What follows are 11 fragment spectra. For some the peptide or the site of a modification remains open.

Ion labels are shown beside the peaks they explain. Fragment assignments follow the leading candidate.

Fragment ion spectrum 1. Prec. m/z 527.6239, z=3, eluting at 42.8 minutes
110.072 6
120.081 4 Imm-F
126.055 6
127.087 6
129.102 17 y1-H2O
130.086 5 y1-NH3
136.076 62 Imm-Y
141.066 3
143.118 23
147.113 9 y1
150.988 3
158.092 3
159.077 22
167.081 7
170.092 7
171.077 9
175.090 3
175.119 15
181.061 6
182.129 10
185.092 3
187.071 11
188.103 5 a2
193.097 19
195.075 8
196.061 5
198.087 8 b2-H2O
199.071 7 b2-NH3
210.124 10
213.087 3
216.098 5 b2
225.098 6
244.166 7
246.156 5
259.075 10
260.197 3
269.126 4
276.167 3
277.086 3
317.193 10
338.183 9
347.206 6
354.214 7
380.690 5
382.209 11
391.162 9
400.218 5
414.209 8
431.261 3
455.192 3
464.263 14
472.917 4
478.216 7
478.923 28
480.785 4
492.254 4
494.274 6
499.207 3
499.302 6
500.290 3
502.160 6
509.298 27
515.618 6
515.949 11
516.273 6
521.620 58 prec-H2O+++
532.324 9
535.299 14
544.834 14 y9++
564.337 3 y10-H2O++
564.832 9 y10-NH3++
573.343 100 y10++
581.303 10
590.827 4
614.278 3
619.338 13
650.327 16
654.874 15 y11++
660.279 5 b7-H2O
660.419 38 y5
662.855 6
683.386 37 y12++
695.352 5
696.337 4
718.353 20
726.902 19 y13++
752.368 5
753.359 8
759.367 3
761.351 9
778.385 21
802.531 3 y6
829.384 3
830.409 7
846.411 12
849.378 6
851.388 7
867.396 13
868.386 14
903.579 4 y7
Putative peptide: QSGYGGQTK(me)PIFRK
Reliability: 0.90
Not ruled out: -
Error: +1.8 ppm; Observed mass: 1579.850 Da

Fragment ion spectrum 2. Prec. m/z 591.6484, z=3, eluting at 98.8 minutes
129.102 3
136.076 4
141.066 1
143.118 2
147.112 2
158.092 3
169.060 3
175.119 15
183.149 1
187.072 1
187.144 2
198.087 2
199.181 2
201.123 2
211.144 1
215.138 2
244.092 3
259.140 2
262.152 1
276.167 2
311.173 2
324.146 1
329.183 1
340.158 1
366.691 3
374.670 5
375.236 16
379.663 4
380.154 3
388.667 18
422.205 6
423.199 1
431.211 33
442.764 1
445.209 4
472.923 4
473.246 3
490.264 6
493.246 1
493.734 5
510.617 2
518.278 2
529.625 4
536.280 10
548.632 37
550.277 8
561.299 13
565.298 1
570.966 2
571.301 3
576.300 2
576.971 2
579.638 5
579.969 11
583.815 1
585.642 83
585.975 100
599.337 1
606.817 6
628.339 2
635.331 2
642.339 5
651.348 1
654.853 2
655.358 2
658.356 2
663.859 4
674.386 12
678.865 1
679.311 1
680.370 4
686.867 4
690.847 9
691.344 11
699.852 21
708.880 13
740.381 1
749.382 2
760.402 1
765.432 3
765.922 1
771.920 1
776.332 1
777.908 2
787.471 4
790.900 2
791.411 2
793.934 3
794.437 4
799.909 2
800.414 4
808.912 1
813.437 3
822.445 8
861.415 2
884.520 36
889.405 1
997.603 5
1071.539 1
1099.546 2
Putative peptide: no confident match
Observed mass: 1771.923 Da

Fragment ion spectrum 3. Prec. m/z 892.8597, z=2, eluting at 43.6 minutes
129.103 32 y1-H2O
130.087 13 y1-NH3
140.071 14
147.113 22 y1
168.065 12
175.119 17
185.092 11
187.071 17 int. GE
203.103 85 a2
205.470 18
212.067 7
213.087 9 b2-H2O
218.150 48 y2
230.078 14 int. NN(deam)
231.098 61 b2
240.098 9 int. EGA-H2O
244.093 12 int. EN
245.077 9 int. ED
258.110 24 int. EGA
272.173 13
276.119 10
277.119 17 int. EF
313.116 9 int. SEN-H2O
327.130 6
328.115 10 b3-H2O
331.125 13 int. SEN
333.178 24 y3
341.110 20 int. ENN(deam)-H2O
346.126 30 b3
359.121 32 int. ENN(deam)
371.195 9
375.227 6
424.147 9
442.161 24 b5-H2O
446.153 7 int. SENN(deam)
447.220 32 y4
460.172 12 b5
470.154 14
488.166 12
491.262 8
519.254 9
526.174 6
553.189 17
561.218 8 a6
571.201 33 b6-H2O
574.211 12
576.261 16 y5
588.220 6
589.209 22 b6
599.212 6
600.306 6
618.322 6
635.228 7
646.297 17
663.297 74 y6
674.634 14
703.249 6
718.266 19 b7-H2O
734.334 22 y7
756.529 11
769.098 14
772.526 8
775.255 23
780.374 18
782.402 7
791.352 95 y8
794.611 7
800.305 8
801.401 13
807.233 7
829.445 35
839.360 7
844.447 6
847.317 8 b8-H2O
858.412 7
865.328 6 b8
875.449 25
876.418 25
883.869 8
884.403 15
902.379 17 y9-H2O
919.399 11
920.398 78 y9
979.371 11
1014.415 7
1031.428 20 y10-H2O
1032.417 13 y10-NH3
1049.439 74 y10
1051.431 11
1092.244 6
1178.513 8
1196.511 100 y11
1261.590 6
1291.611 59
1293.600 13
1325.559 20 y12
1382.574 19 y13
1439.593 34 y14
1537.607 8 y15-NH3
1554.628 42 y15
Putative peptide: TEDGGEFEEGASENN(deam)AK
Reliability: 0.98
Not ruled out: -
Error: +1.6 ppm; Source protein: 17S U2 SnRNP complex component HTATSF1 (HTATSF1, O43719); Species: Homo sapiens; Observed mass: 1783.705 Da

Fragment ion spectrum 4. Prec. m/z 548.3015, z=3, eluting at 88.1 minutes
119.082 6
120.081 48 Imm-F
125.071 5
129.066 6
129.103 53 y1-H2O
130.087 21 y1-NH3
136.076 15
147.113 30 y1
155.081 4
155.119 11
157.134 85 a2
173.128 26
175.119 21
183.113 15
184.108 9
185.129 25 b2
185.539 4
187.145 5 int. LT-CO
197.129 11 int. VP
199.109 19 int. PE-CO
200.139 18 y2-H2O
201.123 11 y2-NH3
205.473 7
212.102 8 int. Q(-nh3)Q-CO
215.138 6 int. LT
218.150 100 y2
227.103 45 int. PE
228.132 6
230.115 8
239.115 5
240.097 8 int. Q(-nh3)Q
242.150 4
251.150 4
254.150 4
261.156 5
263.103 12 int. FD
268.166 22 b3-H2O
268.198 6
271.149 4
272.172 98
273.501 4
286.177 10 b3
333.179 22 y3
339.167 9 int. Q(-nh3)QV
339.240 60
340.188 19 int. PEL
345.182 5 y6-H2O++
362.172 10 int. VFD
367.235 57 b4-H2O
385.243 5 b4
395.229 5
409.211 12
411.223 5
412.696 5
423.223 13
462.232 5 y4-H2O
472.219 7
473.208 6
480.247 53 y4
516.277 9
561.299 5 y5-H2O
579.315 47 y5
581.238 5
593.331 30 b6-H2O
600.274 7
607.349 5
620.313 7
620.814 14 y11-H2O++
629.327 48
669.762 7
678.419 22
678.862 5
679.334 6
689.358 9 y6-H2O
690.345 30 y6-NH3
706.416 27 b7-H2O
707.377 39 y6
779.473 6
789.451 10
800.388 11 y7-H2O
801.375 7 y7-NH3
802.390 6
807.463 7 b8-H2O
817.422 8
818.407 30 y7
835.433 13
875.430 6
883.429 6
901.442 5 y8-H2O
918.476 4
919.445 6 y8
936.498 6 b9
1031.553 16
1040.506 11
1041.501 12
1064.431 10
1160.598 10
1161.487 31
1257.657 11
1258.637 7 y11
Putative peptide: ALTVPELTQ(-nh3)QVFDAK
Reliability: 0.40
Not ruled out: anything else, probability 0.60
Observed mass: 1641.883 Da

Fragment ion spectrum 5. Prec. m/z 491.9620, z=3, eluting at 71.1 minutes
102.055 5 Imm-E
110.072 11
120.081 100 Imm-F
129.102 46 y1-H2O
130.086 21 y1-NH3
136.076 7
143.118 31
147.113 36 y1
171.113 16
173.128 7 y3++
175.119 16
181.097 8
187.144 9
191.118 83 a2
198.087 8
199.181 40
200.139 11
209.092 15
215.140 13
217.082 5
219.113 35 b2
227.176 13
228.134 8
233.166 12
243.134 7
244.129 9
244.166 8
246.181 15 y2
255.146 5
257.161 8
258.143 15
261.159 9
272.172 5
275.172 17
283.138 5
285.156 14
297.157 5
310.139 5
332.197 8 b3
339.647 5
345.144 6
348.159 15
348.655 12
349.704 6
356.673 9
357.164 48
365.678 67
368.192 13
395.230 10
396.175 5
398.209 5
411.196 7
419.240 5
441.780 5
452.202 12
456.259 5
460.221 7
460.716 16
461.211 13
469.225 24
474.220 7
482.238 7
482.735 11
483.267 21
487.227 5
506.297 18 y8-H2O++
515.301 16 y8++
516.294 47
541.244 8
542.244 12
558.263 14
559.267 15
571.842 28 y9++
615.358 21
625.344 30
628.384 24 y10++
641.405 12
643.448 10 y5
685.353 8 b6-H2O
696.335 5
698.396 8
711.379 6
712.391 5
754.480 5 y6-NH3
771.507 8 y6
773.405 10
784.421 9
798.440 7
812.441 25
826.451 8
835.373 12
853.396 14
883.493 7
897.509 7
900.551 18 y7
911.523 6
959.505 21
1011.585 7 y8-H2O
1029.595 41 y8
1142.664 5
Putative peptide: AFLIEEQK(cam)IVVK
Reliability: 0.70
Not ruled out: anything else, probability 0.30
Observed mass: 1472.864 Da

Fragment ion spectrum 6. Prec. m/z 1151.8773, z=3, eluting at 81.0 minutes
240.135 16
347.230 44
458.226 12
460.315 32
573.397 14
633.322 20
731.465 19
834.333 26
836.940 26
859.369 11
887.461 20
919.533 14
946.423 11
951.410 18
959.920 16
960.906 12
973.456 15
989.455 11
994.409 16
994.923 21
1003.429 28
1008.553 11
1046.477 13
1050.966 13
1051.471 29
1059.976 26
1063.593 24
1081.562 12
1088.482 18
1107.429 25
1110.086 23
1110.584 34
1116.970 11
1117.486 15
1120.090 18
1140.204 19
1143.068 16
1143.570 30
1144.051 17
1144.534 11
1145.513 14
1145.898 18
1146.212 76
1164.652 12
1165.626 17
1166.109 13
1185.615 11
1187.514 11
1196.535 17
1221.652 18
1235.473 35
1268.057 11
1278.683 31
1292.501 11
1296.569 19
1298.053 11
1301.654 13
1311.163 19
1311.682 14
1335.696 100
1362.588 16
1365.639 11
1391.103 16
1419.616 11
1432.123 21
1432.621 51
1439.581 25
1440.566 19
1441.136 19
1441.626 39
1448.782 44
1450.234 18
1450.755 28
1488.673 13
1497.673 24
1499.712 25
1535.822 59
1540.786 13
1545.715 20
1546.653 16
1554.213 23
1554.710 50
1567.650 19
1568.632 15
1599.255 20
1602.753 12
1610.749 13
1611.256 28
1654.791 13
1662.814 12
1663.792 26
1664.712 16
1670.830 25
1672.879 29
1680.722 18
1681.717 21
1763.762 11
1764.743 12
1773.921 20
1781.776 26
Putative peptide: unknown
Observed mass: 3452.610 Da

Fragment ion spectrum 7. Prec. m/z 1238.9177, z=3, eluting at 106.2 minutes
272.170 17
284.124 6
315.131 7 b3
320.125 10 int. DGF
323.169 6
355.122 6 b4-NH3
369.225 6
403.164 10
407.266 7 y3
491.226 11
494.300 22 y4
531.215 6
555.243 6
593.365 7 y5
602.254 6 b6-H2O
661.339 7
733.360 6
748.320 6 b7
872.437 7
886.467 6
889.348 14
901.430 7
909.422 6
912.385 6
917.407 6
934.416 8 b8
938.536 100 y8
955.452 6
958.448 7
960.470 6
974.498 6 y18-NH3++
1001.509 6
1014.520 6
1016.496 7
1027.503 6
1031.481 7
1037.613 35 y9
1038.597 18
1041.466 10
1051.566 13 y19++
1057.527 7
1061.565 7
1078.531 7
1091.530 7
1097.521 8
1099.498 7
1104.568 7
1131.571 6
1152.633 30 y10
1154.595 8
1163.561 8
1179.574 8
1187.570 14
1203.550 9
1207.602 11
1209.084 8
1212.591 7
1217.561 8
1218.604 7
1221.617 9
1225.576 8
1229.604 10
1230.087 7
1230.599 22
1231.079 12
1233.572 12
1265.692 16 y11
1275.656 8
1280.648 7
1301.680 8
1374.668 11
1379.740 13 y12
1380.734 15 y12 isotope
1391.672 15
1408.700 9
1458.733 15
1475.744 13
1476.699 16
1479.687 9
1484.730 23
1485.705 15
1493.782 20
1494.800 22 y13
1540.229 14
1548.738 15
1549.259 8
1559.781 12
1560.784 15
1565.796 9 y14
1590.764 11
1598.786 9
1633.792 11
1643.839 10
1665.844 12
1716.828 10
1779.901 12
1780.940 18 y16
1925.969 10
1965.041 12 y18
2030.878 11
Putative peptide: AQDGFTQWC(cam)EQM(ox)LHALNTAN(deam)NLDVPTFVSFLK as its M+2 isotope
Reliability: 0.40
Not ruled out: AQDGFTQWC(cam)EQM(ox)LHALNTANN(deam)LDVPTFVSFLK as its M+2 isotope, probability 0.35; AQDGFTQWC(cam)EQM(ox)LHALN(deam)TANNLDVPTFVSFLK as its M+2 isotope, probability 0.10
Source protein: GRB10-interacting GYF protein 2 (GIGYF2, Q6Y7W6); Species: Homo sapiens; Observed mass: 3713.731 Da (M+2 peak)

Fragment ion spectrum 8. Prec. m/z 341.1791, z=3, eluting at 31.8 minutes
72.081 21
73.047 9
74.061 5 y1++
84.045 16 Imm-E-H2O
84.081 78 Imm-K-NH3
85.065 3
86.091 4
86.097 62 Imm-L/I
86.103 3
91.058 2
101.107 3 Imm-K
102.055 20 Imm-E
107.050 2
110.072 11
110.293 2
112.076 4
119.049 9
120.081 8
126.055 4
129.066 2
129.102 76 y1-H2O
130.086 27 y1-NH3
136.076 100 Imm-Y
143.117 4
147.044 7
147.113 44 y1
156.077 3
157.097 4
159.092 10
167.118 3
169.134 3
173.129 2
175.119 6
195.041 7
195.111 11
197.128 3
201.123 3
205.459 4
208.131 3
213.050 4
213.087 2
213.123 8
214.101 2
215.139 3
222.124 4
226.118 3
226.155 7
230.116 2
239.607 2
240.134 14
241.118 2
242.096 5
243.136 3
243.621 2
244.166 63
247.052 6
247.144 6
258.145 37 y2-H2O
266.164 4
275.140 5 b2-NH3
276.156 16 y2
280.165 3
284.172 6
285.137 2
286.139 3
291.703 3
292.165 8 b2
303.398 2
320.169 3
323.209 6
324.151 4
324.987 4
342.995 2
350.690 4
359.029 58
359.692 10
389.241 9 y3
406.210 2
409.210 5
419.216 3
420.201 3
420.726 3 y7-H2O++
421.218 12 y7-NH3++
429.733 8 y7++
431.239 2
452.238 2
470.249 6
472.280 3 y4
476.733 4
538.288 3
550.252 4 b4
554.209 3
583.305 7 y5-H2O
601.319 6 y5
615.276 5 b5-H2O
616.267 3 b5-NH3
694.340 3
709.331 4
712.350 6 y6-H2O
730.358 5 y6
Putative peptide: YKEET(-h2o)IEK
Reliability: 0.85
Not ruled out: anything else, probability 0.15
Error: +2.6 ppm; Source protein: Large ribosomal subunit protein uL24 (RPL26, P61254); Species: Homo sapiens; Observed mass: 1020.515 Da

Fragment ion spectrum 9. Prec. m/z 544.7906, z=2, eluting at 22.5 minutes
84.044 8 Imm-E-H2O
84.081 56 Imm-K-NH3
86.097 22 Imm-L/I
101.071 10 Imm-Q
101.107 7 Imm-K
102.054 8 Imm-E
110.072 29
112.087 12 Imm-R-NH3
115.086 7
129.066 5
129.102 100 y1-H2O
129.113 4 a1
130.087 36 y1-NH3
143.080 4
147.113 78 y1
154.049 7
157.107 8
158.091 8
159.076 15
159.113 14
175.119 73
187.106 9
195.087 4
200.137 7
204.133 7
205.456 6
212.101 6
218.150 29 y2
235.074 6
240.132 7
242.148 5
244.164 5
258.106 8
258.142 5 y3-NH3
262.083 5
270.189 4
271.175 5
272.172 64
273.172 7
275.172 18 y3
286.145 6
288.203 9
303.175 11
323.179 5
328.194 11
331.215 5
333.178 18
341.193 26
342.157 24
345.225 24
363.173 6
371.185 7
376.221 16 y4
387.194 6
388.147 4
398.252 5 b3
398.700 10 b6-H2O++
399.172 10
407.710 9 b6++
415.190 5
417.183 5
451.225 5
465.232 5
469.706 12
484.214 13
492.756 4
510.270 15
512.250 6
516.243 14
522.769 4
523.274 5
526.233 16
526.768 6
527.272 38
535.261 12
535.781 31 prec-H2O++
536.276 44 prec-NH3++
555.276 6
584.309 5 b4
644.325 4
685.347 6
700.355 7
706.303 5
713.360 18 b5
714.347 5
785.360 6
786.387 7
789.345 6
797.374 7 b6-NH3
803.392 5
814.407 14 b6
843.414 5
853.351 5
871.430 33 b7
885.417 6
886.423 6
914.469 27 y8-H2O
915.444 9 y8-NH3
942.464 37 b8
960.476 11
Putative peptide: RLQE(cam)ETGAK
Reliability: 0.45
Not ruled out: RLQEE(cam)TGAK, probability 0.30; anything else, probability 0.25
Same sequence; the site is what is uncertain.
Observed mass: 1087.567 Da

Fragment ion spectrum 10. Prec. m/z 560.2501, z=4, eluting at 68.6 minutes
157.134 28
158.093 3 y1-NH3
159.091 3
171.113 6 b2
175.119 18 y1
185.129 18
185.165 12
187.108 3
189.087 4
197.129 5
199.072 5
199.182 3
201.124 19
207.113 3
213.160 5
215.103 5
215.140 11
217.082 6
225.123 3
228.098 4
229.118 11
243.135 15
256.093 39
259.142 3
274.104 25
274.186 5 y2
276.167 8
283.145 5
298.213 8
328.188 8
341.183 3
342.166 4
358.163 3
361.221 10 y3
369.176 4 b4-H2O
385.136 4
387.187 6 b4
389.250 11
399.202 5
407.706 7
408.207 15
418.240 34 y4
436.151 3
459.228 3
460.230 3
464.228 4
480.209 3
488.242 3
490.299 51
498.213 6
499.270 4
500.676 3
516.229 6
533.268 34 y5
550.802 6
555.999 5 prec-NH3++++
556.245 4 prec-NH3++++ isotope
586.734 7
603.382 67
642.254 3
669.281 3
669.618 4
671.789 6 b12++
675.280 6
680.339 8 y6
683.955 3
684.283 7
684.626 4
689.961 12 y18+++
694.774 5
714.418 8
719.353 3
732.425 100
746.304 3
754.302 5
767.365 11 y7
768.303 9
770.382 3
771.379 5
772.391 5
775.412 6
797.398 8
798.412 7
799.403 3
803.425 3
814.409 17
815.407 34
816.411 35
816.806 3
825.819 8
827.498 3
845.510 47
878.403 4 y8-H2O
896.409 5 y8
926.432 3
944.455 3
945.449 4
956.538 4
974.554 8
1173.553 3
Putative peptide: GLSEDTTEETLKESFDGSVR with a calcium ion in place of two protons (+37.947 Da) (unlocalised)
Reliability: 0.90
Not ruled out: -
Source protein: Nucleolin (NCL, P19338); Species: Homo sapiens; Observed mass: 2236.971 Da

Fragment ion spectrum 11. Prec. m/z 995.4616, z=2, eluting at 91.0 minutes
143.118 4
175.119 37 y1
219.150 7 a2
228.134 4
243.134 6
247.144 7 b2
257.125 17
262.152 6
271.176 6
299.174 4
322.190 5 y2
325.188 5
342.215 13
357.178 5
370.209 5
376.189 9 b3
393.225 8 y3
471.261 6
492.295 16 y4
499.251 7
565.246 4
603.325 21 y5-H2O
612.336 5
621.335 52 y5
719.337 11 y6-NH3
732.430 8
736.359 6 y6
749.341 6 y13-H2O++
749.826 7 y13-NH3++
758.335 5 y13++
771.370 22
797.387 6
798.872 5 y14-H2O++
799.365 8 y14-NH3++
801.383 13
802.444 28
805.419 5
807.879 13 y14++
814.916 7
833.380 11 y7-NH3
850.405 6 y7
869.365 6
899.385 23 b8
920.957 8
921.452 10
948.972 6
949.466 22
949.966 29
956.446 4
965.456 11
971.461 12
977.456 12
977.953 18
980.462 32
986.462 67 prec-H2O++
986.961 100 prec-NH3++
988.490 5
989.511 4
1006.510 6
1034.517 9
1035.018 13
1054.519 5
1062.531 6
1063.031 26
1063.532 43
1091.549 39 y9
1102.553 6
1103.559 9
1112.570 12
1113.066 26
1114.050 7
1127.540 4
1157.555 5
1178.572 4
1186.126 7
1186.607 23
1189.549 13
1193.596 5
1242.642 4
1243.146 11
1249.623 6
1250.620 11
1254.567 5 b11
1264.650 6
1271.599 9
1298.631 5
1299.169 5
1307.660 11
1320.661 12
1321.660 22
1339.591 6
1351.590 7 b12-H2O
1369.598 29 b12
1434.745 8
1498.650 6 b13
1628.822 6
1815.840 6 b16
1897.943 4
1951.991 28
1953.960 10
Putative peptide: VFEVSLADLQNDEVAFR, carrying a calcium ion in place of two protons (+37.947 Da) at an undetermined site
Reliability: 0.90
Not ruled out: -
Source protein: Small ribosomal subunit protein eS1 (RPS3A, P61247); Species: Homo sapiens; Observed mass: 1988.909 Da

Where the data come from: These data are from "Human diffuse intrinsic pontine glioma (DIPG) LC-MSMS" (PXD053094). Organism: Homo sapiens. The sample: material: anti-Flag immunoprecipitate from whole-cell lysate; extract: Flag affinity pull-down, SDS-PAGE gel bands. The proteins were cleaved with trypsin. How were the spectra acquired? On Q Exactive HF, using HCD.